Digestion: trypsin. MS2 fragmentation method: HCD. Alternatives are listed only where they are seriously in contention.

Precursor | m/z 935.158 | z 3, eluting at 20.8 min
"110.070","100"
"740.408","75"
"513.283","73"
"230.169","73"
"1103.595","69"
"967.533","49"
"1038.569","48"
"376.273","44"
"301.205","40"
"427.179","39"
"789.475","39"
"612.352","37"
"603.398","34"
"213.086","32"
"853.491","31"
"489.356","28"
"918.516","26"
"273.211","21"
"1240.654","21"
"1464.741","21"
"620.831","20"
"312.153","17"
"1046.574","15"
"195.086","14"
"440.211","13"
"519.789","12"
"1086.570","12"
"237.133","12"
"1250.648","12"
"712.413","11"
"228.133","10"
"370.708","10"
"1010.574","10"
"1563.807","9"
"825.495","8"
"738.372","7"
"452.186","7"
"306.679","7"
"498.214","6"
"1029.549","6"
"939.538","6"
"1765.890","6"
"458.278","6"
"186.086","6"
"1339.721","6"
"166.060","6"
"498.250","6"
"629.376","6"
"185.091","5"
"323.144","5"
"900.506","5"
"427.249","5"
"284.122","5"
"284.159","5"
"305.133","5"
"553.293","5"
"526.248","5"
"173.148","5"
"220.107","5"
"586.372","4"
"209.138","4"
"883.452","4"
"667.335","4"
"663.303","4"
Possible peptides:
* [+229.1629]-APDVQLNAPDVDVHGQEWNLK[+229.1629] (confident, 99%)
Mods: a TMT 6/10/11-plex tag on the N-terminus and a TMT 6/10/11-plex tag on K21
Calculated monoisotopic mass: 2802.4706 Da
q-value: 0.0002
Observed mass: 2802.452 Da
Annotated peaks:
* 376.273 = y_1 +K[+229.1629]
* 489.356 = y_2 +L
* 603.398 = y_3 +N
* 789.475 = y_4 +W
* 918.516 = y_5 +E
* 1046.574 = y_6 +Q
* 1103.595 = y_7 +G
* 1240.654 = y_8 +H
* 620.831 = y_8++
* 1339.721 = y_9 +V
* 1765.890 = y_13
* 883.452 = y_13++
* 301.205 = b_1 +[+229.1629]-A
* 513.283 = b_3 +PD
* 612.352 = b_4 +V
* 740.408 = b_5 +Q
* 853.491 = b_6 +L
* 967.533 = b_7 +N
* 1038.569 = b_8 +A
* 1250.648 = b_10 +PD
* 1464.741 = b_12 +VD
* 1563.807 = b_13 +V
* 586.372 = y_3-NH3
* 900.506 = y_5-H2O
* 1029.549 = y_6-NH3
* 1086.570 = y_7-NH3
* 273.211 = a_1
* 712.413 = a_5
* 825.495 = a_6
* 939.538 = a_7
* 1010.574 = a_8
* 185.091 = internal PD-CO
* 186.086 = internal NA
* 195.086 = internal HG
* 209.138 = internal VH-CO
* 213.086 = internal PD
* 228.133 = internal VQ
* 237.133 = internal VH
* 284.122 = internal APD
* 312.153 = internal PDV
* 323.144 = internal HGQ
* 427.179 = internal PDVD
* 440.211 = internal PDVQ
* 452.186 = internal HGQE
* 526.248 = internal PDVDV
* 553.293 = internal PDVQL
* 663.303 = internal PDVDVH
* 667.335 = internal PDVQLN
* 110.070 = immonium H
* 230.169 = whole tag